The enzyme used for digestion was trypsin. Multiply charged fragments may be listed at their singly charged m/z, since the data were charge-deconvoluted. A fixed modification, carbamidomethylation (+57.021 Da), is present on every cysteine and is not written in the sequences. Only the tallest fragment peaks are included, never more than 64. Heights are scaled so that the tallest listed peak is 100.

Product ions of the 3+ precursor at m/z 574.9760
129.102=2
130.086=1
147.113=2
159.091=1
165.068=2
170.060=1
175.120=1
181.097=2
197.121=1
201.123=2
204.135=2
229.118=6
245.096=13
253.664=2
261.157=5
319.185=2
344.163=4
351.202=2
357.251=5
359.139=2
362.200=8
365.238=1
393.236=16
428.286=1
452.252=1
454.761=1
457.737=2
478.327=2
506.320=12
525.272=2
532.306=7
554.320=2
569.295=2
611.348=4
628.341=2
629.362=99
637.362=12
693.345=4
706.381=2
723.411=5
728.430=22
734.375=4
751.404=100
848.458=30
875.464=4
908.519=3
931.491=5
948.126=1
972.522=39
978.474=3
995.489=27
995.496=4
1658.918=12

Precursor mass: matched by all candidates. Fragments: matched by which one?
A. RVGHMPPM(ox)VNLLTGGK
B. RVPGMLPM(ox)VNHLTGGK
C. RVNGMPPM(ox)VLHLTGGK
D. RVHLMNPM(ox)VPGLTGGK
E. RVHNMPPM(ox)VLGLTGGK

Best fit: D
Matched fragment ions of the b and y series: 5 for A, 5 for B, 5 for C, 19 for D and 8 for E.

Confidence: 0.99
Matched peaks:
147.113  y1
204.135  y2
261.157  y3
362.200  y4
532.306  y6
629.362  y7
728.430  y8
875.464  y9
972.522  y10
734.375  y14^2
393.236  b3
197.121  b3^2
506.320  b4
253.664  b4^2
637.362  b5
319.185  b5^2
751.404  b6
848.458  b7
995.489  b8
129.102  y1-H2O
130.086  y1-NH3
611.348  y7-H2O
908.519  y10-CH4SO
931.491  b8-CH4SO
978.474  b8-NH3
365.238  a3
478.327  a4
723.411  a6
569.295  precursor-NH3^3
245.096  PM(ox) internal
344.163  PM(ox)V internal
359.139  NPM(ox) internal